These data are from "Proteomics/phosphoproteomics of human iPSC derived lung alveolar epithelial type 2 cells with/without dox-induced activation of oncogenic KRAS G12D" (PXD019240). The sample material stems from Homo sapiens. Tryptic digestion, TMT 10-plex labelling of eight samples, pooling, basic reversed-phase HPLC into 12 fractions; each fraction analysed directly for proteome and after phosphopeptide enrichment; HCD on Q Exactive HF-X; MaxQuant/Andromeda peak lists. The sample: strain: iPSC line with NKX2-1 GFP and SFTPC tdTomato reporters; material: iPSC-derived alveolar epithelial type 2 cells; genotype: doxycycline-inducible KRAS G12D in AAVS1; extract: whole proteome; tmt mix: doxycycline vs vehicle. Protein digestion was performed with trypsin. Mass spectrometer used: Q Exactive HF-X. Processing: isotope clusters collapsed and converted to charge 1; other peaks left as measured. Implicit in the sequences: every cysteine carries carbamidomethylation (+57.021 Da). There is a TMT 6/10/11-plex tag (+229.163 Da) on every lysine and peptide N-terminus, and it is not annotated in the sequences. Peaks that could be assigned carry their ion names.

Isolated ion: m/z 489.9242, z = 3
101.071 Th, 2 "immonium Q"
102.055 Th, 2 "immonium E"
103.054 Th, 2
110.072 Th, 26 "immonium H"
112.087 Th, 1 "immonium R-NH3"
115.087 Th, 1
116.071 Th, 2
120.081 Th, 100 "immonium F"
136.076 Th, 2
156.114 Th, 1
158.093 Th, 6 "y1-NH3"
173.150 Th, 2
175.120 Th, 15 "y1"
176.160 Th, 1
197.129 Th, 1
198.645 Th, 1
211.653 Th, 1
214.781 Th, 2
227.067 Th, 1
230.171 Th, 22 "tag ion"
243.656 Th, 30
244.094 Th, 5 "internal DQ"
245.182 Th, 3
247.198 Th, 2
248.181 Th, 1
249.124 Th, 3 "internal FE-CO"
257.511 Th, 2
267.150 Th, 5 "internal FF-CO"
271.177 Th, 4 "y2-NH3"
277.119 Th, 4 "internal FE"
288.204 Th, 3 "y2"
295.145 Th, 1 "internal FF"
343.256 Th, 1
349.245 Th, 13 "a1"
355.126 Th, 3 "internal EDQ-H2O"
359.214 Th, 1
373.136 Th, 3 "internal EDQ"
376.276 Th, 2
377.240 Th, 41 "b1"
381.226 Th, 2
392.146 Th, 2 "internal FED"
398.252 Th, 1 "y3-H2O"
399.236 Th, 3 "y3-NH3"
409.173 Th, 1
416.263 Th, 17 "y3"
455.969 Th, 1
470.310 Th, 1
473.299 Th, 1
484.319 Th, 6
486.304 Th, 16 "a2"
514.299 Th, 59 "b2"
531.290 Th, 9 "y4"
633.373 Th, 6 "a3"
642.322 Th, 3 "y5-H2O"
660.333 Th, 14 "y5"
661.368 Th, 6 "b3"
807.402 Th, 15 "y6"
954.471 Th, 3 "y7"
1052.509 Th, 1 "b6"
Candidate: FHFFEDQLR
Confidence in the match: confident, 99%
PTMs: only the fixed ones | Chemical formula: C67[13C]4H99N16[15N]O17 | Theoretical neutral mass: 1466.7509 Da | Precursor error: -0.1 ppm | Bonds covered: 8 of 8 | Protein match: OCIA domain-containing protein 2 (OCIAD2, Q56VL3) | Protein positions: 110-118 | Taxon: Homo sapiens | Observed mass: 1466.751 Da | Order not shown by the fragments: none